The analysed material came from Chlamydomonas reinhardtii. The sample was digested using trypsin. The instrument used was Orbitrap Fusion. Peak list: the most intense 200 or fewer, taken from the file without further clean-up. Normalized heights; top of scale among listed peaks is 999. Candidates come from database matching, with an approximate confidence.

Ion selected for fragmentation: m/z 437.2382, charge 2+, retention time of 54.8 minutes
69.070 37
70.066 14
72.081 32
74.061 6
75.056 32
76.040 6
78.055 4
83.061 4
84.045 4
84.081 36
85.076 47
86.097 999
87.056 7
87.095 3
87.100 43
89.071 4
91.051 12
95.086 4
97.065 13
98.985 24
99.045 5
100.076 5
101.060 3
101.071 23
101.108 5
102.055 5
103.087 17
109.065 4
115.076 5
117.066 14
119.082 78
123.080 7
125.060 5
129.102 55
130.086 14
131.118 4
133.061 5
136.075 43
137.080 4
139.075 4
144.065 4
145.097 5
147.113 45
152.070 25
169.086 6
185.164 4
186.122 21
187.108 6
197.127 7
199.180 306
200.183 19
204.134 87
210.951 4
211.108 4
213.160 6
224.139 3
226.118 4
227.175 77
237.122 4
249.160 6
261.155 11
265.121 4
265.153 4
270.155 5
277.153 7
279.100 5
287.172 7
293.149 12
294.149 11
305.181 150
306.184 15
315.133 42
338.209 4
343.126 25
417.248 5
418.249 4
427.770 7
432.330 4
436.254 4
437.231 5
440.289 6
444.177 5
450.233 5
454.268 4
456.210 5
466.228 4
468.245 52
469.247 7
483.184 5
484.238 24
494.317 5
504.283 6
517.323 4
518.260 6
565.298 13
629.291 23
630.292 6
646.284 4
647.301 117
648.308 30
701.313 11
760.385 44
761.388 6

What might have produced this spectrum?
IIAEGADGK, fairly confident, 95%

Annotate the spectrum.
imm E-H2O 84.045 | imm K-NH3 84.081 | imm L/I 86.097 | imm L/I isotope 87.100 | imm K 101.108 | imm E 102.055 | y1-H2O 129.102 | y1-NH3 130.086 | y1 147.113 | y2-H2O 186.122 | y2-NH3 187.108 | a2 199.180 | a2 isotope 200.183 | y2 204.134 | b2 227.175 | y7-H2O 629.291 | y7-H2O isotope 630.292 | y7 647.301 | y7 isotope 648.308 | y8 760.385 | y8 isotope 761.388

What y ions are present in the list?
y1, y2, y7 and y8.

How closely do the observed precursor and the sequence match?
Theoretical m/z 437.2374; mass error +1.7 ppm.